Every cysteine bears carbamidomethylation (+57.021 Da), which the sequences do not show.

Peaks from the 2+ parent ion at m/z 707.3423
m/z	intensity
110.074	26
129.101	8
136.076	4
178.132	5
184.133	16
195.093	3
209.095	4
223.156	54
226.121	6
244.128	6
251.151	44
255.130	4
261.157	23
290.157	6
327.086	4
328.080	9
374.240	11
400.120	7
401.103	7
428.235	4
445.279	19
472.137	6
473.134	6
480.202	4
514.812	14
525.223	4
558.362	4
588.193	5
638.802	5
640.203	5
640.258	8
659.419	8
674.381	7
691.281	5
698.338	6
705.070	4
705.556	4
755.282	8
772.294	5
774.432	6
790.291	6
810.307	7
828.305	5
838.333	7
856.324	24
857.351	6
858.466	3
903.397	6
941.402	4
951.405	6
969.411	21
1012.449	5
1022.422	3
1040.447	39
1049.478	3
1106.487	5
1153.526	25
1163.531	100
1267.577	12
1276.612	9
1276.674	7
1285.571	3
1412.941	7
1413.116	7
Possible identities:
1) HIGGCDDTLALNK	low, 50%
2) HIGGCDDTIALNK	low, 50%
The I/L forms fit the peaks equally well.
Peaks accounted for for the leading candidate:
* 110.074 = imm(H)
* 129.101 = y1-H2O
* 223.156 = a2
* 244.128 = y2-NH3
* 251.151 = b2
* 261.157 = y2
* 290.157 = b3-H2O
* 374.240 = y3
* 445.279 = y4
* 525.223 = b5
* 558.362 = y5
* 638.802 = y12^2+
* 640.258 = b6
* 659.419 = y6
* 698.338 = prec-H2O^2+
* 755.282 = b7
* 774.432 = y7
* 856.324 = b8
* 951.405 = b9-H2O
* 969.411 = b9
* 1012.449 = a10
* 1022.422 = b10-H2O
* 1040.447 = b10
* 1049.478 = y9
* 1153.526 = b11
* 1163.531 = y11
* 1267.577 = b12
* 1276.612 = y12

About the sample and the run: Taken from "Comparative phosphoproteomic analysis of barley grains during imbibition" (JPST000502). Conditions of this sample: organism: Hordeum vulgare; strain: Golden Promise; material: embryo; extract: phosphopeptide enrichment (HAMMOC, titania). Protein digestion was performed with trypsin. Instrument for these spectra: TripleTOF 5600.